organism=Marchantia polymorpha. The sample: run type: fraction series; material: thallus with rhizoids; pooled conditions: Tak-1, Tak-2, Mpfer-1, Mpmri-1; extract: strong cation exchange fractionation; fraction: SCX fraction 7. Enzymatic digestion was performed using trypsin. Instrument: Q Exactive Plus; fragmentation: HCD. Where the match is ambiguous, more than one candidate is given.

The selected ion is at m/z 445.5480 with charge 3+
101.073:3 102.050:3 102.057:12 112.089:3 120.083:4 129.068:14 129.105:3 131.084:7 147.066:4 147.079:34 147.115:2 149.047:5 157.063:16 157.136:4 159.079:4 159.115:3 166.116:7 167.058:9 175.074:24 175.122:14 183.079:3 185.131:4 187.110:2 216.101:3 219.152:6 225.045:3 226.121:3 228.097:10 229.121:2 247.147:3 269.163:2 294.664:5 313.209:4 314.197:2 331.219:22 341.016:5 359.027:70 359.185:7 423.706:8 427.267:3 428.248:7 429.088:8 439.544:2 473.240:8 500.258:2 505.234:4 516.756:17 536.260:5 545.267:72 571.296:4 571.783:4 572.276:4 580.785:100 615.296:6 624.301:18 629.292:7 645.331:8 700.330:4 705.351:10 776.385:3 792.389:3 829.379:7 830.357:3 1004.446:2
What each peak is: 331.219 [y2], 294.664 [y5++], 359.185 [y6++], 423.706 [y7++], 473.240 [y8++], 516.756 [y9++], 545.267 [y10++], 580.785 [y11++], 624.301 [y12++], 313.209 [y2-H2O], 314.197 [y2-NH3], 500.258 [y4-NH3], 571.296 [y5-NH3], 700.330 [y6-NH3], 829.379 [y7-NH3], 536.260 [y10-H2O++], 571.783 [y11-H2O++], 572.276 [y11-NH3++], 615.296 [y12-H2O++], 228.097 [b3-H2O], 439.544 [precursor-H2O+++]
Assignment: SSAGSVEEAADRR [almost certain]
Molecular formula: C51H87N19O23
Calculated monoisotopic mass: 1333.6222 Da
Explained intensity: 48%
Backbone bonds with an ion: 9 of 12
Protein match: MalT-like TPR region domain-containing protein (AXG93_4295s1260, A0A176WC15)
Protein positions: 388-400
Organism: Marchantia polymorpha
Neutral mass: 1333.622 Da
Order not shown by the fragments: A9-D11